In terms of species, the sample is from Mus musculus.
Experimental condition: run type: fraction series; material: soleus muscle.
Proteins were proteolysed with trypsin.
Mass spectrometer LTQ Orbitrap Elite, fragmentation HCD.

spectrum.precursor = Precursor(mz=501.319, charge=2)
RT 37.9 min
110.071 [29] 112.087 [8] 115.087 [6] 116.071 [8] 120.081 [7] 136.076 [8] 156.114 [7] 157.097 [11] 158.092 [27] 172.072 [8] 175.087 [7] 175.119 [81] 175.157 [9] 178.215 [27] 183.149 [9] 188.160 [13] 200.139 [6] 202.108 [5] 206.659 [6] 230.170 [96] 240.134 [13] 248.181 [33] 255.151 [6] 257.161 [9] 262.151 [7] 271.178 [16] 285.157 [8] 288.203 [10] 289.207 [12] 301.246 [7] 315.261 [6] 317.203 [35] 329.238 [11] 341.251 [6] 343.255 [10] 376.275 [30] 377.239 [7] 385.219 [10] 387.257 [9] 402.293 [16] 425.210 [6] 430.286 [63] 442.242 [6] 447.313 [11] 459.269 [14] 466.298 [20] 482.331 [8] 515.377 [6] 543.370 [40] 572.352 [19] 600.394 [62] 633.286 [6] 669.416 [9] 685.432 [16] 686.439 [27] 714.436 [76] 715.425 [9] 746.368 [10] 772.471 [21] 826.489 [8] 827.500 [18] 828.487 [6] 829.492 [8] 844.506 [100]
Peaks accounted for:
  175.119 y1
  288.203 y2
  459.269 y4
  572.352 y5
  685.432 y6
  317.203 b1
  430.286 b2
  543.370 b3
  600.394 b4
  714.436 b5
  158.092 y1-NH3
  271.178 y2-NH3
  385.219 y3-NH3
  442.242 y4-NH3
  289.207 a1
  402.293 a2
  515.377 a3
  686.439 a5
  172.072 int(GN)
  285.157 int(LGN)
  112.087 imm R-NH3
  230.170 cleaved tag
Leading candidate: [TMT6plex]-SLLGNIR, 99%
Modified residues: a TMT 6/10/11-plex tag on the N-terminus; Chemical formula: C41[13C]4H81N12[15N]O12; Intensity explained: 54%; Backbone bonds with an ion: 6 of 6; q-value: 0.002; Neutral mass: 1000.623 Da; Peptide ends: one end was not made by the enzyme; Order not shown by the fragments: none